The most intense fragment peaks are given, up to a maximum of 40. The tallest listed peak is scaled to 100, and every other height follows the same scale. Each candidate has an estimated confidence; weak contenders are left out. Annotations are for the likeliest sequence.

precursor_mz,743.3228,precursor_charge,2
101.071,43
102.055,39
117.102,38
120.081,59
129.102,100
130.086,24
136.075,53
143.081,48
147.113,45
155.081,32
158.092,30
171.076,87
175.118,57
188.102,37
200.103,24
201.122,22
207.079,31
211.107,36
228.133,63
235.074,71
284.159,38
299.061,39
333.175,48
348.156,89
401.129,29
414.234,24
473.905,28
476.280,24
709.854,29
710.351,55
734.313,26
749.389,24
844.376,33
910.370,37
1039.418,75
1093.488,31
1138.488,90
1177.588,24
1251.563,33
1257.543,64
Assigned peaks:
147.113,y1 +K
333.175,y3 +GE
910.370,y8
1039.418,y9 +E
1138.488,y10 +V
1251.563,y11 +I
235.074,b2 +M(+15.99)S
348.156,b3 +I
129.102,y1-H2O
130.086,y1-NH3
171.076,b2-CH4SO
284.159,b3-CH4SO
207.079,a2
734.313,p-H2O²⁺
102.055,imm E
120.081,imm F
Candidate: M(+15.99)SIVEEEDGFGEK
Match probability: 99%
Chemical formula: C62H96N14O26S
Monoisotopic mass: 1484.6341 Da
Precursor error: -2.0 ppm
Intensity explained: 50%
Cleavages seen: 6 of 12
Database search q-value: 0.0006
Source protein: Alpha-1,4 glucan phosphorylase (bma-pygl-1, A0A0K0JKZ9)
Residues: 429-441

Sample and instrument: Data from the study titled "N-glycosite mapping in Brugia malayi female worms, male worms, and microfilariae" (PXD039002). Species: Brugia malayi. Enzyme used for proteolysis: trypsin. Instrument used: Q Exactive.